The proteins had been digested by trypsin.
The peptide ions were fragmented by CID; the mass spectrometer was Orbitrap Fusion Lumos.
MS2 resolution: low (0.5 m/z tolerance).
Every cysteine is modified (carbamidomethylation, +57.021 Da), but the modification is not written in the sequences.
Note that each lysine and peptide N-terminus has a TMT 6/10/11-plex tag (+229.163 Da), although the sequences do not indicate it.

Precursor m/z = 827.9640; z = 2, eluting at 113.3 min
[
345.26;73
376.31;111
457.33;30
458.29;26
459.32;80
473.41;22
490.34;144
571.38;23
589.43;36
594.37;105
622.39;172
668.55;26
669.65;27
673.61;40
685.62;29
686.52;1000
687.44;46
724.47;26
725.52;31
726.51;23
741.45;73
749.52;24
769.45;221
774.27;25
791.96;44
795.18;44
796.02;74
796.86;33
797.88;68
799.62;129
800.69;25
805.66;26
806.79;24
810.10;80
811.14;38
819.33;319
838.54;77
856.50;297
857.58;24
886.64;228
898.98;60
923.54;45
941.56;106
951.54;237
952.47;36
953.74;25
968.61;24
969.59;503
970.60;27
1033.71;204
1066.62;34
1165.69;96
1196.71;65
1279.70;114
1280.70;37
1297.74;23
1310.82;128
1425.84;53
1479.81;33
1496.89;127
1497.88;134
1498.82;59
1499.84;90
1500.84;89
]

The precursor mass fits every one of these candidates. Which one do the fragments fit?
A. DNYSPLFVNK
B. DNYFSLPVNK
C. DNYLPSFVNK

Answer: B

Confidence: 99%
Peak identities:
* 686.52 = y4
* 969.59 = b6
* 819.33 = precursor-H2O++
* 856.50 = b5
* 951.54 = b6-H2O
* 886.64 = y6
* 769.45 = b4
* 1033.71 = y7
* 622.39 = b3
* 490.34 = y2
* 799.62 = y5
* 1310.82 = y9
* 1279.70 = b9
* 376.31 = y1
* 941.56 = a6
* 594.37 = a3
* 1165.69 = b8
* 459.32 = b2
* 838.54 = b5-H2O
* 345.26 = b1
* 741.45 = a4
* 1196.71 = y8
* 687.44 = y4 M+1
* 1280.70 = b9 M+1
* 589.43 = y3
* 1066.62 = b7
* 970.60 = b6 M+1
* 668.55 = y4-H2O
* 800.69 = y5 M+1
* 857.58 = b5 M+1
* 571.38 = y3-H2O
* 473.41 = y2-NH3